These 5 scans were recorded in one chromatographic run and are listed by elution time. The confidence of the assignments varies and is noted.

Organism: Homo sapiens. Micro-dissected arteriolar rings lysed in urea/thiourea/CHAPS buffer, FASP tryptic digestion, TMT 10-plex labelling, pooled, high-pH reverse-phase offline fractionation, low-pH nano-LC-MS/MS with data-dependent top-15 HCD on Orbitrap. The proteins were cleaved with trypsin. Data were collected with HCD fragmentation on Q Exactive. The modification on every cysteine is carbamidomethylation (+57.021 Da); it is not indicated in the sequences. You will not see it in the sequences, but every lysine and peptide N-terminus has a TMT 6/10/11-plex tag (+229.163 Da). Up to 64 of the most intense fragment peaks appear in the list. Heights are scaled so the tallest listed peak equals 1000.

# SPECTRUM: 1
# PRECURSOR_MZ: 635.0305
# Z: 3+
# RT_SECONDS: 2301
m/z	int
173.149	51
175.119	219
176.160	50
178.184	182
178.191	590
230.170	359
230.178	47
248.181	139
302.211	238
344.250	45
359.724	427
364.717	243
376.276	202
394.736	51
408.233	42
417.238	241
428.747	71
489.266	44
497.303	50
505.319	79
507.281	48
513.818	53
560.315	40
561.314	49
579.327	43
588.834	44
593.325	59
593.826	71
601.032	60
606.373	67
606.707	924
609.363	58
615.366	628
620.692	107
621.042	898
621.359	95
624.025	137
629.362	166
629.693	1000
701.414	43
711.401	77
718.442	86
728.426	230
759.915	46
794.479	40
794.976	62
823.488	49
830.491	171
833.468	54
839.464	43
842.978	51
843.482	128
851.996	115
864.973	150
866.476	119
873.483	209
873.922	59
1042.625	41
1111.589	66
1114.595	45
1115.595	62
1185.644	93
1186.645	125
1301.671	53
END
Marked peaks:
175.119: y1
230.170: intact tag
302.211: y3(2+)
359.724: y4(2+)
364.717: b4(2+)
408.233: y5-H2O(2+)
417.238: y5(2+)
428.747: b5(2+)
497.303: b2-NH3
579.327: y8-H2O(2+)
593.325: b8(2+)
593.826: b8(2+) isotope
629.362: p-NH3(3+)
701.414: y4-NH3
711.401: b4-NH3
718.442: y4
728.426: b4
833.468: y5
839.464: b5-NH3
1185.644: b8
1186.645: b8 isotope
Interpretation: RQVDQLTN(+0.98)DKAR
P(correct): 99%
Bond coverage: 6 of 11; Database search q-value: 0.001; Organism: Homo sapiens

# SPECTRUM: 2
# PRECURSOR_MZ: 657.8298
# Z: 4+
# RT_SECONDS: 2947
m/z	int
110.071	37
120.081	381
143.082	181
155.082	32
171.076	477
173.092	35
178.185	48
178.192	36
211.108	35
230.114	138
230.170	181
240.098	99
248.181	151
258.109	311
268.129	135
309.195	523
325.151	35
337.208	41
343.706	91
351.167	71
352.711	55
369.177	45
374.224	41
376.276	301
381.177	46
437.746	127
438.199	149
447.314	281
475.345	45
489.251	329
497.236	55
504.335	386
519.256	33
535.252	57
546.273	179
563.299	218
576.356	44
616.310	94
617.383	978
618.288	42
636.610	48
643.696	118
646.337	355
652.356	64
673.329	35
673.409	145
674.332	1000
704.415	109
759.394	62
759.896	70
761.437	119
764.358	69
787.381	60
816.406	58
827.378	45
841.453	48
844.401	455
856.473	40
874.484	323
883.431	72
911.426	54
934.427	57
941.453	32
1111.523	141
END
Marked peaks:
120.081: imm(F)
143.082: int P(+15.99)G-CO
155.082: int GP
171.076: int P(+15.99)G
173.092: int TA
211.108: int PP(+15.99)
230.114: int GTA
230.170: intact tag
240.098: int P(+15.99)GS-H2O
258.109: int P(+15.99)GS
268.129: int P(+15.99)GP
309.195: y4(2+)
325.151: int GPP(+15.99)G
343.706: y5-H2O(2+)
352.711: y5(2+)
369.177: int PP(+15.99)GT
374.224: b2
376.276: y1
381.177: int P(+15.99)GPP(+15.99)
437.746: y7(2+)
438.199: int P(+15.99)GPP(+15.99)G
447.314: y2
489.251: b3
497.236: int PP(+15.99)GTAG
504.335: y3
535.252: int P(+15.99)GPP(+15.99)GP
546.273: b4
617.383: y4
646.337: a5
674.332: b5
704.415: y5
759.394: y14(2+)
759.896: y14(2+) isotope
761.437: y6
787.381: b6
816.406: a7
827.378: b7-NH3
844.401: b7
856.473: y7-H2O
874.484: y7
941.453: b8
1111.523: b10
Interpretation: GSDGQP(+15.99)GPP(+15.99)GPP(+15.99)GTAGFP(+15.99)GSP(+15.99)GAK
P(correct): 70%
Other contenders: anything else (30%)

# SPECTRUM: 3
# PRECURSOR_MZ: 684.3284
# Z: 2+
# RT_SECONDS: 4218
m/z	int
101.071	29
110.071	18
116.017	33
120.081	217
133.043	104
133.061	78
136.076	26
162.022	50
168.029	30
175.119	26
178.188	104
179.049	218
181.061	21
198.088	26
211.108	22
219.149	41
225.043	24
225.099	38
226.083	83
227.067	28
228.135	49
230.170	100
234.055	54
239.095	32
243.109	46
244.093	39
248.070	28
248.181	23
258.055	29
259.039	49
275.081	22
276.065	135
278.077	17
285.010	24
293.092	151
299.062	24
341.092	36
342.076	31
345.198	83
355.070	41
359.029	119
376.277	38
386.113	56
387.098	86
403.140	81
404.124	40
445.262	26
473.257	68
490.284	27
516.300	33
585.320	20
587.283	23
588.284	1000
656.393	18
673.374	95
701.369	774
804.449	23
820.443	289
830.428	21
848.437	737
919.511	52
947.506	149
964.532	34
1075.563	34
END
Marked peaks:
101.071: imm(Q)
120.081: imm(F)
133.043: imm(C(cam))
179.049: y1
228.135: int VQ
230.170: intact tag
243.109: int QN
244.093: int QD
275.081: y2-H2O
276.065: y2-NH3
293.092: y2
345.198: b1
403.140: y3-H2O
404.124: y3-NH3
445.262: a2
473.257: b2
588.284: b3
673.374: a4
701.369: b4
820.443: a5
830.428: b5-H2O
848.437: b5
919.511: a6
947.506: b6
1075.563: b7
Interpretation: DQDLFVQNC
P(correct): 99%
Bond coverage: 8 of 8; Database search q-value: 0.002; Organism: Homo sapiens

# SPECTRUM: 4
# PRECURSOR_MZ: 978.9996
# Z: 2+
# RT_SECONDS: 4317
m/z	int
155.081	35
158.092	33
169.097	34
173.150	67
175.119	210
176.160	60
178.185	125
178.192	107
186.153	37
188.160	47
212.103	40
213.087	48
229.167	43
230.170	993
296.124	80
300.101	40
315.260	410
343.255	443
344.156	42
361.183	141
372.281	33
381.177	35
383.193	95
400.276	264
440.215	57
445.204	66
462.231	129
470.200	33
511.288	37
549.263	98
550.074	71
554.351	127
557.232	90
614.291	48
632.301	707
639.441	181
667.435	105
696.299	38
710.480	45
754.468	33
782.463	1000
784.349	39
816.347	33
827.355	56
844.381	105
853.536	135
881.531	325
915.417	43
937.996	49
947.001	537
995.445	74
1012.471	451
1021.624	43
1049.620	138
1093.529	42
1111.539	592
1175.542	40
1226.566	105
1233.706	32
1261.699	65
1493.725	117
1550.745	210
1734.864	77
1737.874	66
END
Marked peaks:
158.092: y1-NH3
175.119: y1
212.103: int GPG
230.170: intact tag
315.260: a1
343.255: b1
344.156: y3-NH3
361.183: y3
372.281: a2
381.177: int PAPD
383.193: int PGID
400.276: b2
445.204: y4-NH3
462.231: y4
549.263: y5
554.351: b4
632.301: y6-CH4SO
639.441: a5
667.435: b5
696.299: y6
754.468: a6
782.463: b6
844.381: y8-CH4SO
853.536: a7
881.531: b7
915.417: y9-CH4SO
947.001: p-CH4SO(2+)
1012.471: y10-CH4SO
1021.624: a9
1049.620: b9
1111.539: y11-CH4SO
1175.542: y11
1226.566: y12-CH4SO
1233.706: a11
1261.699: b11
1493.725: y15-CH4SO
1550.745: y16-CH4SO
Interpretation: IGPGIDVPAPDM(+15.99)STGER
P(correct): 99%
Bond coverage: 12 of 16; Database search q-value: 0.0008; Organism: Homo sapiens

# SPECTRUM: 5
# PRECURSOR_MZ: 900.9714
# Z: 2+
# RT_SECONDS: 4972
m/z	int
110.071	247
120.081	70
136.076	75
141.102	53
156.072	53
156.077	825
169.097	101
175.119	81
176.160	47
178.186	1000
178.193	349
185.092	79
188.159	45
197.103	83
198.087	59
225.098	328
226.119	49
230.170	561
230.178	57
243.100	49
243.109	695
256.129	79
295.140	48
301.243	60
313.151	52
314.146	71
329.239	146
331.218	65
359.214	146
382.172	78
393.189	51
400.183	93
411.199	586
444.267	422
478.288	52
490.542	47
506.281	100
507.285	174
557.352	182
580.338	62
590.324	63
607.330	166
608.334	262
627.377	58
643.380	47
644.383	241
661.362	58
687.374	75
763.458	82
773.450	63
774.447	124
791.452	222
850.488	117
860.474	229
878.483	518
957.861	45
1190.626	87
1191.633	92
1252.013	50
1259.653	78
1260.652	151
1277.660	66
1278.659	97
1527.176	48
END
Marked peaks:
110.071: imm(H)
120.081: imm(F)
141.102: int PA-CO
156.077: y1
169.097: int PA
185.092: int SP
225.098: y2-H2O
230.170: intact tag
243.109: y2
256.129: int PAS
295.140: int PSQ-H2O
301.243: a1
313.151: int PSQ
314.146: y3
329.239: b1
393.189: y4-H2O
400.183: int SPSQ
411.199: y4
444.267: b2
557.352: b3
644.383: b4
763.458: a5
791.452: b5
850.488: a6
860.474: b6-H2O
878.483: b6
1190.626: b9
1191.633: b9 isotope
1259.653: b10-H2O
1277.660: b10
1278.659: b10 isotope
Interpretation: VDLSFSPSQSLPASH
P(correct): 99%
Bond coverage: 12 of 14; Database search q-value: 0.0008; Organism: Homo sapiens